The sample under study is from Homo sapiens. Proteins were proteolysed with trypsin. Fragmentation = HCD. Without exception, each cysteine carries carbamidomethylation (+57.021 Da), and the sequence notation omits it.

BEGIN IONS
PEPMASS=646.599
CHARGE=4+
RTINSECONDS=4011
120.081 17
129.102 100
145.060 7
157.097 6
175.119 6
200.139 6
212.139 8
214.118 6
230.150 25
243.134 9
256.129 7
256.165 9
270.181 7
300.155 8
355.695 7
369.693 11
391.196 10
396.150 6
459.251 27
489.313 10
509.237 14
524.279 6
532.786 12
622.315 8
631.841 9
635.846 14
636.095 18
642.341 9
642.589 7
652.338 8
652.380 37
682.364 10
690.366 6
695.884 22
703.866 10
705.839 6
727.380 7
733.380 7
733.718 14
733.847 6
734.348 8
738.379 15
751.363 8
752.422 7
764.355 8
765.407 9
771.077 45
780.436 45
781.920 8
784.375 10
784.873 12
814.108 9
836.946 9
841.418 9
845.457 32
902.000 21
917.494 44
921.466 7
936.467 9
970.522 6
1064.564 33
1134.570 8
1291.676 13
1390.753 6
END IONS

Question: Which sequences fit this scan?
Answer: [Carbamyl]-TKLEEHLEGIVNIFHQYSVRK
Reliability: secure, 99%

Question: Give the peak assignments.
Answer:
- 120.08: imm F
- 129.10: y1-H2O
- 145.06: b1
- 214.12: internal VN
- 243.13: internal LE
- 256.13: b2-NH3
- 270.18: internal GIV
- 300.16: internal LEG
- 391.20: b6^2
- 396.15: internal EEH
- 459.25: y7^2
- 489.31: y4
- 509.24: internal LEEH
- 532.79: y8^2
- 642.34: parent-NH3^4
- 642.59: parent-NH3^4 13C
- 652.38: y5
- 690.37: y17^3
- 695.88: y11^2
- 703.87: b12^2
- 733.38: y18^3
- 733.72: y18^3 13C
- 752.42: y12^2
- 764.36: b6-NH3
- 771.08: y19^3
- 780.44: y6
- 836.95: y14-NH3^2
- 845.46: y14^2
- 902.00: y15^2
- 917.49: y7
- 970.52: y16^2
- 1064.56: y8
- 1291.68: y10
- 1390.75: y11

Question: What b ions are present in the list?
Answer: b1, b6 and b12.

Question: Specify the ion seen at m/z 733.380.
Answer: mz=733.380; ion=y18^3; description=the last 18 residues (EEHLEGIVNIFHQYSVRK), charge 3+

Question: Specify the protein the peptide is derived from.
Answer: Protein S100-A12 (S100A12, P80511), residues 2 to 22.

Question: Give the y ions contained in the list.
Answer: y4, y5, y6, y7, y8, y10, y11, y12, y14, y15, y16, y17, y18 and y19.